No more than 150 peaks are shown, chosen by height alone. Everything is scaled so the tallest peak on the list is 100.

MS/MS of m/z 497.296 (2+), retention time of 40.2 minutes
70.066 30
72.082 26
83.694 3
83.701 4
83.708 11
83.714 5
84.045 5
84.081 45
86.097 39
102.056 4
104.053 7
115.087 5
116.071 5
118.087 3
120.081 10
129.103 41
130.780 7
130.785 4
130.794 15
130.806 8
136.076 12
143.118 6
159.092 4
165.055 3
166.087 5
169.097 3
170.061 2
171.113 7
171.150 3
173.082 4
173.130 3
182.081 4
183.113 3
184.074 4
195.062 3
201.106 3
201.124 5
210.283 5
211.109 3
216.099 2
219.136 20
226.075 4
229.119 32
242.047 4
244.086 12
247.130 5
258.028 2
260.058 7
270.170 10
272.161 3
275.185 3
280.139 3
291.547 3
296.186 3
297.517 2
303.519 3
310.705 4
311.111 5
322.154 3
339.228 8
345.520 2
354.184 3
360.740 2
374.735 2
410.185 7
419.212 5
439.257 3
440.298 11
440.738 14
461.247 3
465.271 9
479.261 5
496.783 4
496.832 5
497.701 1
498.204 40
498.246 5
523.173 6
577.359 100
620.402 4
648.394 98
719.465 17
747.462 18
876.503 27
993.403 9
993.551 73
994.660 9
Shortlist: {"RIVAHAVEV": "99%"}
PTMs: none | Molecular formula: C44H76N14O12 | Calculated monoisotopic mass: 992.5767 Da | Bonds covered: 5 of 8 | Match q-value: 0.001
Peak annotations:
immonium V	72.082
immonium E-H2O	84.045
immonium L/I	86.097
immonium E	102.056
y_1	118.087
y_2-H2O	229.119
y_2	247.130
int. AHA	280.139
b_4	440.298
b_5	577.359
a_6	620.402
b_6	648.394
a_7	719.465
b_7	747.462
b_8	876.503

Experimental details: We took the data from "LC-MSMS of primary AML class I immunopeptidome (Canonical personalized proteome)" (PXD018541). organism=Homo sapiens. Recorded for this sample: material: leukemic blasts; clinical group: acute myeloid leukemia; extract: MHC class I peptides. The peptides were analyzed without enzymatic digestion. Tandem mass spectra were obtained on Q Exactive HF.